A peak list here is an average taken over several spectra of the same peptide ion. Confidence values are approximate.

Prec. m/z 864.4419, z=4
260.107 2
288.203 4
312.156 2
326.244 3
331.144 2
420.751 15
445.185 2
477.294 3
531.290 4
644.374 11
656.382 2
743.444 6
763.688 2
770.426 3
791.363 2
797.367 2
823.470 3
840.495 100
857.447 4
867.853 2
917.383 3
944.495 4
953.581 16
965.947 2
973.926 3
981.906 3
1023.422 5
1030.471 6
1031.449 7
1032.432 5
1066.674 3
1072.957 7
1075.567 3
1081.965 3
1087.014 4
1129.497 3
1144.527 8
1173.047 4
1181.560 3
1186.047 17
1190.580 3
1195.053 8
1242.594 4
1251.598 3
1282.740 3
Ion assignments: {"y2+": 288.203, "y4+": 531.290, "y5+": 644.374, "y6+": 743.444, "y7+": 840.495, "y7++": 420.751, "y8+": 953.581, "y8++": 477.294, "y11+": 1282.740, "b3+": 326.244, "b6+": 656.382, "b7+": 770.426, "b10+": 1075.567, "b19++": 965.947, "b20++": 1030.471, "b21++": 1087.014, "b22++": 1144.527, "b23++": 1195.053, "b24++": 1251.598, "y7-NH3+": 823.470, "b23-H2O++": 1186.047, "b24-H2O++": 1242.594, "internal VC[+57.0215]": 260.107, "internal C[+57.0215]GL": 331.144, "internal C[+57.0215]GLN": 445.185}
Candidates, best first:
1. ILVC[+57.0215]GLNPHAGEGGHMGTEEIDTIIPVLNELR: fairly confident, 90%
Modified residues: carbamidomethylation on C4
Monoisotopic mass: 3453.7385 Da
Matched intensity: 77%
Bonds covered: 15 of 31
Order not fixed by the main ion series: I1-V3, C4-L6, P8-A10, G11-E19, N29-E30, L31-R32

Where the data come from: Biological source: Escherichia coli. The fragments were produced by HCD.